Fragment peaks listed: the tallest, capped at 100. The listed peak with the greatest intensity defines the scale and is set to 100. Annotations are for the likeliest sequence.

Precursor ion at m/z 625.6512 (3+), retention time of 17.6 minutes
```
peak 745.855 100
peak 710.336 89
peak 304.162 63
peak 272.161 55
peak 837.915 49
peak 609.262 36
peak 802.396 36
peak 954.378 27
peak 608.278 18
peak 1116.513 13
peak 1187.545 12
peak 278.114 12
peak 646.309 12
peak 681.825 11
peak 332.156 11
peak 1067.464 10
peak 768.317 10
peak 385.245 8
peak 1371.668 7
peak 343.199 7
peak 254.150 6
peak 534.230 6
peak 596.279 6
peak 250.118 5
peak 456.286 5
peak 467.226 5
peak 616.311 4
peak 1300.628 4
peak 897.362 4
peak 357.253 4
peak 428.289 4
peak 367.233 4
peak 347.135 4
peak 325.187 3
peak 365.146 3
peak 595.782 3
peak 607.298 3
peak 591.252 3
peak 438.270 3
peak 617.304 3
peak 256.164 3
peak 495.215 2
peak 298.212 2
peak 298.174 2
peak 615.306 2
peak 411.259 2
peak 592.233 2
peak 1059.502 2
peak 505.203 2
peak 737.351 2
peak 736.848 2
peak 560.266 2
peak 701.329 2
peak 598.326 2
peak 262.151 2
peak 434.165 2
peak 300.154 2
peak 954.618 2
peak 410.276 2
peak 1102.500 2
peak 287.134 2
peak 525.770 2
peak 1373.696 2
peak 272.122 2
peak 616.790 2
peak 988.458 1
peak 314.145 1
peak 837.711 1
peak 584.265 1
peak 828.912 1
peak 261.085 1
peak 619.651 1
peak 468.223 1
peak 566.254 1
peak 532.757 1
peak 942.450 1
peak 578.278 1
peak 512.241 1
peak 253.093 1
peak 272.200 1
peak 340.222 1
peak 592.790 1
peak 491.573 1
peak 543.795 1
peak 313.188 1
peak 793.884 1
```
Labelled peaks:
| m/z | ion |
|---|---|
| 304.162 | y2 |
| 615.306 | y5 |
| 560.266 | y9++ |
| 595.782 | y10++ |
| 646.309 | y11++ |
| 681.825 | y12++ |
| 710.336 | y13++ |
| 745.855 | y14++ |
| 802.396 | y15++ |
| 837.915 | y16++ |
| 272.161 | b3 |
| 385.245 | b4 |
| 456.286 | b5 |
| 287.134 | y2-NH3 |
| 1102.500 | y9-NH3 |
| 701.329 | y13-H2O++ |
| 736.848 | y14-H2O++ |
| 793.884 | y15-NH3++ |
| 828.912 | y16-H2O++ |
| 254.150 | b3-H2O |
| 367.233 | b4-H2O |
| 438.270 | b5-H2O |
| 428.289 | a5 |
| 619.651 | prec-H2O+++ |
| 256.164 | int ALA |
| 298.212 | int LAL |
| 313.188 | int ALAG |
| 737.351 | y14-H2O++ 13C |
Top hit: SLALAGATAC[+57.0215]STRPVDER, very high, 99%
Chemical formula: C76H131N25O28S | Calculated monoisotopic mass: 1873.9316 Da | Intensity explained: 63% | Protein's organism: Myxococcus xanthus | Neutral mass: 1873.932 Da | Peptide ends: one end was not made by the enzyme | Order taken from the database: S1-L2, C10-R13, P14-D16, E17-R18

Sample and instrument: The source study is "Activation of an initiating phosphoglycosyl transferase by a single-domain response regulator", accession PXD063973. The biological source of the sample is Myxococcus xanthus DK 1622. Conditions of this sample: strain: DK1622 background; material: cells. Proteins were subjected to digestion with trypsin. Fragmentation: HCD; instrument: Orbitrap Exploris 480.